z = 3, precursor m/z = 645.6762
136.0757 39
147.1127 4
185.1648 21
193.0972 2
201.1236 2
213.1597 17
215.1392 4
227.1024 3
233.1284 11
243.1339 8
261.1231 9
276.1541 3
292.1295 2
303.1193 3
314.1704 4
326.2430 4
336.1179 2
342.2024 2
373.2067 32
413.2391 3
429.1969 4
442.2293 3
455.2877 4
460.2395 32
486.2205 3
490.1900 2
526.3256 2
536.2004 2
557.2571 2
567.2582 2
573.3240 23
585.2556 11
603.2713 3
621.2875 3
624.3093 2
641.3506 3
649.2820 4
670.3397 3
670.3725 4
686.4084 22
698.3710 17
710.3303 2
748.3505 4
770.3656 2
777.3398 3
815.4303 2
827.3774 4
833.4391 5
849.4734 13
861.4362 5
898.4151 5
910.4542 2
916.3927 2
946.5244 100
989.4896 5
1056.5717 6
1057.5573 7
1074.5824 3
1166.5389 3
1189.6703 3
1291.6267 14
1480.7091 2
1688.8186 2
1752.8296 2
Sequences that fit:
- IVLEADGYQPYLISPEK: 99%
Precursor mass error: +1.6 ppm | Intensity explained: 82% | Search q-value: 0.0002 | Measured neutral mass: 1934.007 Da | Residues whose order the peaks leave open: I1-V2
Fragment matches:
y1	147.1127
y2	276.1541
y3	373.2067
y4	460.2395
y5	573.3240
y6	686.4084
y7	849.4734
y8	946.5244
y9	1074.5824
b2	213.1597
b3	326.2430
b4	455.2877
b5	526.3256
b6	641.3506
b7	698.3710
b8	861.4362
b9	989.4896
y4-H2O	442.2293
y9-H2O	1056.5717
y9-NH3	1057.5573
a2	185.1648
a7	670.3725
a8	833.4391
internal IS	201.1236
internal LE-CO	215.1392
internal PE	227.1024
internal PY-CO	233.1284
internal LE	243.1339
internal PY	261.1231
internal YQ	292.1295
internal LEA	314.1704
internal DGY	336.1179
internal VLE	342.2024
internal VLEA	413.2391
internal LEAD	429.1969
immonium Y	136.0757

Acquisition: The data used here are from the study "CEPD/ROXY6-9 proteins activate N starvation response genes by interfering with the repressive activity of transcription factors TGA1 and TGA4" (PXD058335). The origin of the sample is Arabidopsis thaliana. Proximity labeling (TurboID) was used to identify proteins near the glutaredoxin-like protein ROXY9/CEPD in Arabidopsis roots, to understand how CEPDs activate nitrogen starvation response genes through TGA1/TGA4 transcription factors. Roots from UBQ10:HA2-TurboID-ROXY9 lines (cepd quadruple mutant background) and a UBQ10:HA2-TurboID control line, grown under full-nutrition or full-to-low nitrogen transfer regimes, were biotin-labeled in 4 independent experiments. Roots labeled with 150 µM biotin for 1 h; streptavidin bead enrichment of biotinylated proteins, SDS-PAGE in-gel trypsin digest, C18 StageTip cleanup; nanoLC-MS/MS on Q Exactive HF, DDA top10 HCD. The proteins had been digested by trypsin. Mass spectrometer used: Q Exactive HF. Fragments with a clear isotope pattern were recalculated as singly charged ions.